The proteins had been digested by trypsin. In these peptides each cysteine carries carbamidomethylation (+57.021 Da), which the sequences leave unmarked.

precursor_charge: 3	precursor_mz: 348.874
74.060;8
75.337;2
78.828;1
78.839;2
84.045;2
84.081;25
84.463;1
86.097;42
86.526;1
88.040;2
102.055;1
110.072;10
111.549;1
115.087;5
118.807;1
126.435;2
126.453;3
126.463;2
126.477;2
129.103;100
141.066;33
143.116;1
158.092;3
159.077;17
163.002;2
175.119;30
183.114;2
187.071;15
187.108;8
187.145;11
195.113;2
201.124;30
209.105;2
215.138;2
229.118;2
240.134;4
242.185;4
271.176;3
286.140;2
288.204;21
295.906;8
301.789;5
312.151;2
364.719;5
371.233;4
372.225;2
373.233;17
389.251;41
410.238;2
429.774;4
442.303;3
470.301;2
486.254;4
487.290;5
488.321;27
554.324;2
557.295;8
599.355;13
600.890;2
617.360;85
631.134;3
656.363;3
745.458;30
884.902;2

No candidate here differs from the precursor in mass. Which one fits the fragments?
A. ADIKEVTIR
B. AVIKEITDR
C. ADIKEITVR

The peptide is ADIKEVTIR (A).

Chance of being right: 99%
Peak identities:
* 175.119 = y_1 +R
* 288.204 = y_2 +I
* 389.251 = y_3 +T
* 488.321 = y_4 +V
* 617.360 = y_5 +E
* 745.458 = y_6 +K
* 373.233 = y_6(2+)
* 429.774 = y_7(2+) +I
* 487.290 = y_8(2+) +D
* 187.071 = b_2 +AD
* 557.295 = b_5 +IKE
* 656.363 = b_6 +V
* 158.092 = y_1-17
* 271.176 = y_2-17
* 372.225 = y_3-17
* 599.355 = y_5-18
* 364.719 = y_6-17(2+)
* 410.238 = b_4-18
* 159.077 = a_2
* 183.114 = internal VT-18
* 187.145 = internal TI-28
* 201.124 = internal VT
* 215.138 = internal TI
* 229.118 = internal DI
* 242.185 = internal IK
* 371.233 = internal IKE
* 470.301 = internal IKEV
* 486.254 = internal DIKE
* 74.060 = imm. T
* 84.045 = imm. E-18
* 84.081 = imm. K-17
* 86.097 = imm. L/I
* 88.040 = imm. D
* 102.055 = imm. E